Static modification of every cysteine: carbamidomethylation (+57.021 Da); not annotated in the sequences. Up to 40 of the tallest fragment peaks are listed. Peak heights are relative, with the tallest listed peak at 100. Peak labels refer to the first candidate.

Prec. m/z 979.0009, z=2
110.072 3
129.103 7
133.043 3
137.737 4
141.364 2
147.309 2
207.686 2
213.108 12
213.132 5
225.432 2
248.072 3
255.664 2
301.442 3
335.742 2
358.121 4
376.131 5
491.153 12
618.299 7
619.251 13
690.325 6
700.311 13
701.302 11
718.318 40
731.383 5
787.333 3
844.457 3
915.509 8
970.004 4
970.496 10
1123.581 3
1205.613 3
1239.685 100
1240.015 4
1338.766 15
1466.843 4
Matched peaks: 618.299 -> y7, 731.383 -> y8, 844.457 -> y9, 915.509 -> y10, 1239.685 -> y13, 1338.766 -> y14, 1466.843 -> y15, 248.072 -> b2, 376.131 -> b3, 491.153 -> b4, 619.251 -> b5, 718.318 -> b6, 358.121 -> b3-18, 700.311 -> b6-18, 701.302 -> b6-17, 133.043 -> a1, 690.325 -> a6, 970.004 -> prec-18(2+), 970.496 -> prec-17(2+)
Candidates, best first:
* CSQDKVPNIALLGSGGGQR - 0.99
Formula: C80H137N27O28S
Monoisotopic mass: 1955.9847 Da
Error: +1.3 ppm
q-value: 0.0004

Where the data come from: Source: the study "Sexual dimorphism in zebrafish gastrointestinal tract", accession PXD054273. The sample originates from Danio rerio. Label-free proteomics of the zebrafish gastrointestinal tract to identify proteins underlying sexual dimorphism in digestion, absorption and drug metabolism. Digestion: trypsin. The instrument was Q Exactive HF, and the fragmentation method was HCD.